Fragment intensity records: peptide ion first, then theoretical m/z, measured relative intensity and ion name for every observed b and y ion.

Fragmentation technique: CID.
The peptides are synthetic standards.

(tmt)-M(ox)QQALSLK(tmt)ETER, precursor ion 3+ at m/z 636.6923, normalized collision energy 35
304.162[20] <y2>
377.206[71] <b1>
405.209[306] <y3>
446.258[41] <y5^2>
502.801[92] <y6^2>
505.264[20] <b2>
534.252[51] <y4>
546.317[112] <y7^2>
602.859[112] <y8^2>
687.913[184] <b8^2>
702.406[92] <y10^2>
704.360[112] <b4>
752.434[521] <b9^2>
766.436[286] <y11^2>
802.958[71] <b10^2>
817.444[61] <b5>
867.479[1000] <b11^2>
891.510[31] <y5>
904.476[10] <b6>
1004.594[20] <y6>
1091.626[41] <y7>
1204.710[10] <y8>

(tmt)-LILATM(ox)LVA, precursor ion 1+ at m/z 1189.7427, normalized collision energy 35
343.254[20] <b1>
456.338[80] <b2>
569.422[140] <b3>
640.460[170] <b4>
741.507[190] <b5>
888.543[200] <b6>
1001.627[540] <b7>
1100.695[1000] <b8>

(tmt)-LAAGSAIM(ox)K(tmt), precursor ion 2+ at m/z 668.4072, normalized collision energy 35
343.254[20] <b1>
414.291[20] <b2>
485.328[20] <b3>
636.395[1000] <y3>
700.419[10] <b6>
813.503[10] <b7>
851.486[10] <y6>
922.523[10] <y7>
993.560[20] <y8>

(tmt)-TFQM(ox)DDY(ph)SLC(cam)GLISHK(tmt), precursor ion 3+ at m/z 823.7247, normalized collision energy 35
257.171[90] <y2^2>
300.687[90] <y3^2>
331.218[110] <b1>
357.229[110] <y4^2>
376.276[670] <y1>
413.771[10] <y5^2>
442.282[90] <y6^2>
478.286[70] <b2>
513.335[460] <y2>
522.297[200] <y7^2>
578.839[120] <y8^2>
600.367[1000] <y3>
606.345[200] <b3>
622.355[100] <y9^2>
713.451[570] <y4>
743.870[330] <y10^2>
753.380[210] <b4>
801.383[690] <y11^2>
826.535[20] <y5>
858.897[60] <y12^2>
868.407[150] <b5>
883.556[260] <y6>
932.415[80] <y13^2>
983.434[250] <b6>
996.444[30] <y14^2>
1043.587[180] <y7>
1047.449[170] <b15^2>
1069.978[60] <y15^2>
1156.671[210] <y8>
1226.464[150] <b7>
1243.703[40] <y9>
1313.496[80] <b8>
1426.580[140] <b9>
1586.611[30] <b10>
1643.632[30] <b11>
1756.716[40] <b12>
1869.800[30] <b13>

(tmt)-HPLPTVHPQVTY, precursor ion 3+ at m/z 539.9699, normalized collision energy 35
182.081[100] <y1>
232.645[10] <b2^2>
283.129[110] <y2>
289.187[240] <b3^2>
367.229[190] <b1>
382.197[10] <y3>
422.222[40] <y7^2>
437.771[40] <b6^2>
464.282[20] <b2>
506.301[100] <b7^2>
521.272[820] <y9^2>
577.366[670] <b3>
607.309[80] <y5>
618.856[60] <b9^2>
626.340[70] <y11^2>
668.390[540] <b10^2>
718.914[1000] <b11^2>
843.436[10] <y7>
1041.536[260] <y9>

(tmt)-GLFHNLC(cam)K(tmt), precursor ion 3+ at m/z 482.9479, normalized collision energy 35
268.657[20] <y2^2>
325.199[30] <y3^2>
342.705[410] <b4^2>
376.276[230] <y1>
382.220[60] <y4^2>
399.727[1000] <b5^2>
400.276[400] <b2>
450.750[50] <y5^2>
456.269[350] <b6^2>
536.306[890] <y2>
547.344[350] <b3>
649.390[330] <y3>
684.403[220] <b4>
763.433[140] <y4>
798.446[10] <b5>

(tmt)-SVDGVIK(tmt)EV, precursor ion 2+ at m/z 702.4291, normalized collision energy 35
317.202[90] <b1>
416.271[80] <b2>
531.298[1000] <b3>
579.368[360] <b7^2>
588.319[70] <b4>
604.387[160] <y3>
643.890[600] <b8^2>
687.387[170] <b5>
717.471[130] <y4>
800.472[110] <b6>
816.539[30] <y5>
873.561[990] <y6>
988.588[160] <y7>
1087.656[80] <y8>

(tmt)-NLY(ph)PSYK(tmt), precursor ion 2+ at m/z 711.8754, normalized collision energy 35
344.213[380] <b1>
376.276[330] <y1>
457.297[340] <b2>
539.339[150] <y2>
540.272[30] <y6^2>
626.371[90] <y3>
700.327[660] <b3>
723.424[1000] <y4>
884.412[30] <b5>
966.453[280] <y5>
1047.475[110] <b6>
1079.538[380] <y6>

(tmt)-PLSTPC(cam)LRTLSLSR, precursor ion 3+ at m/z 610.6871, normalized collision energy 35
175.119[54] <y1>
188.121[22] <y3^2>
262.151[33] <y2>
288.179[22] <y5^2>
338.703[11] <y6^2>
375.235[43] <y3>
416.754[22] <y7^2>
440.307[152] <b2>
462.267[152] <y4>
473.296[130] <y8^2>
527.339[174] <b3>
553.311[65] <y9^2>
575.351[207] <y5>
577.831[391] <b8^2>
628.387[348] <b4>
652.361[87] <y11^2>
676.399[304] <y6>
684.897[141] <b10^2>
695.877[272] <y12^2>
725.440[22] <b5>
728.413[511] <b11^2>
752.419[217] <y13^2>
784.955[511] <b12^2>
828.471[1000] <b13^2>
832.500[11] <y7>
885.470[141] <b6>
998.554[43] <b7>

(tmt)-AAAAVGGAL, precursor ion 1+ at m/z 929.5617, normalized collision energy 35
301.207[90] <b1>
372.244[240] <b2>
443.282[500] <b3>
514.319[960] <b4>
613.387[910] <b5>
629.362[10] <y8>
670.409[390] <b6>
727.430[530] <b7>
798.467[1000] <b8>

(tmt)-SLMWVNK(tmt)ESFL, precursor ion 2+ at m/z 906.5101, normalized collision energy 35
317.202[100] <b1>
430.286[250] <b2>
533.311[80] <y7^2>
561.327[430] <b3>
626.350[10] <y8^2>
659.391[310] <b7^2>
723.913[1000] <b8^2>
747.406[370] <b4>
748.413[110] <y10^2>
767.429[740] <b9^2>
840.963[910] <b10^2>
846.474[300] <b5>
852.503[150] <y5>
960.517[110] <b6>
966.546[460] <y6>
1065.614[330] <y7>
1251.693[400] <y8>
1317.775[20] <b7>
1382.734[210] <y9>
1495.818[80] <y10>

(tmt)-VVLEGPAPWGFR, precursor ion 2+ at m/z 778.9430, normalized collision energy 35
329.239[350] <b1>
379.209[30] <y3>
428.307[370] <b2>
541.391[310] <b3>
565.288[10] <y4>
662.341[160] <y5>
670.434[750] <b4>
727.455[220] <b5>
733.378[20] <y6>
824.508[20] <b6>
830.431[220] <y7>
887.452[1000] <y8>
895.545[350] <b7>
1016.495[320] <y9>
1129.579[400] <y10>
1178.677[60] <b9>
1228.647[520] <y11>
1235.699[40] <b10>
1382.767[60] <b11>

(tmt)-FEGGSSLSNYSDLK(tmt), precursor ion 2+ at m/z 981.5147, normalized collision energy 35
376.276[200] <y1>
377.239[130] <b1>
489.360[970] <y2>
506.281[260] <b2>
563.303[70] <b3>
604.387[90] <y3>
620.324[80] <b4>
691.419[170] <y4>
707.356[120] <b5>
794.388[200] <b6>
854.482[150] <y5>
907.472[230] <b7>
968.525[90] <y6>
994.504[100] <b8>
1055.557[370] <y7>
1108.547[180] <b9>
1168.641[110] <y8>
1255.673[140] <y9>
1271.611[150] <b10>
1342.705[70] <y10>
1358.643[80] <b11>
1399.727[80] <y11>
1456.748[410] <y12>
1473.670[1000] <b12>
1585.791[120] <y13>
1586.754[210] <b13>